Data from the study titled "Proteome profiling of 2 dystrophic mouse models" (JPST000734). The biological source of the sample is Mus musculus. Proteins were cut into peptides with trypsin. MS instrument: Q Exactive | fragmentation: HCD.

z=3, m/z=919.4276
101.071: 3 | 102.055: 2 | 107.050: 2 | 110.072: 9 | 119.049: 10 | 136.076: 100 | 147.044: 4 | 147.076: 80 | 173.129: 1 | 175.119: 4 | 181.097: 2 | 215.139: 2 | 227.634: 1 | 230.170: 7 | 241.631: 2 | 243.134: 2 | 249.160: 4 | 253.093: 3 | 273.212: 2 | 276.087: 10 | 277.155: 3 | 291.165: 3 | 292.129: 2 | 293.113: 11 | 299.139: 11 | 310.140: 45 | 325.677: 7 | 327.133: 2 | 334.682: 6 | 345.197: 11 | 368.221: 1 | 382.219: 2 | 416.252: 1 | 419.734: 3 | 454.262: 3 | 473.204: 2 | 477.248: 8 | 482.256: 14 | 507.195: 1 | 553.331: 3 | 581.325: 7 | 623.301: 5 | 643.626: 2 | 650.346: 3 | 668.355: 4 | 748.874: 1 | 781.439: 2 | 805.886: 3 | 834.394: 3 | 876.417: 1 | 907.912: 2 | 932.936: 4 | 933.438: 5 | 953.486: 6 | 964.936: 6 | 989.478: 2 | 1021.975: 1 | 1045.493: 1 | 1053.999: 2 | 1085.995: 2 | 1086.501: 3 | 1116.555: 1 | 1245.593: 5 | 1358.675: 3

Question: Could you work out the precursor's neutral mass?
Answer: The value is 2755.261 Da, the product of (m/z − 1.00728) and 3.

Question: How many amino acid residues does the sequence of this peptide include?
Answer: 21 residues in total.

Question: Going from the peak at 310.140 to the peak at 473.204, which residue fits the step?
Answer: The two peaks differ by 163.064; this matches tyrosine (Y), residue mass 163.063.

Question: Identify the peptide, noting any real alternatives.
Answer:
- (+229.16)-DHVSLGDYEIHDGM(+15.99)NLELYYQ	very high, 99%

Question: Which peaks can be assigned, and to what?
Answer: 147.076 [y1], 310.140 [y2], 473.204 [y3], 345.197 [b1], 482.256 [b2], 241.631 [b2²⁺], 581.325 [b3], 291.165 [b3²⁺], 668.355 [b4], 334.682 [b4²⁺], 781.439 [b5], 419.734 [b6²⁺], 953.486 [b7], 477.248 [b7²⁺], 1116.555 [b8], 1245.593 [b9], 623.301 [b9²⁺], 1358.675 [b10], 805.886 [b12²⁺], 834.394 [b13²⁺], 907.912 [b14²⁺], 964.936 [b15²⁺], 1085.995 [b17²⁺], 292.129 [y2-H2O], 293.113 [y2-NH3], 650.346 [b4-H2O], 325.677 [b4-H2O²⁺], 382.219 [b5-H2O²⁺], 454.262 [a2], 553.331 [a3], 215.139 [internal EI-CO], 243.134 [internal EI], 249.160 [internal LY-CO], 253.093 [internal HD], 277.155 [internal LY], 299.139 [internal YY-CO], 327.133 [internal YY], 101.071 [imm Q], 102.055 [imm E], 110.072 [imm H], 136.076 [imm Y], 230.170 [whole tag], 1086.501 [b17²⁺ isotope]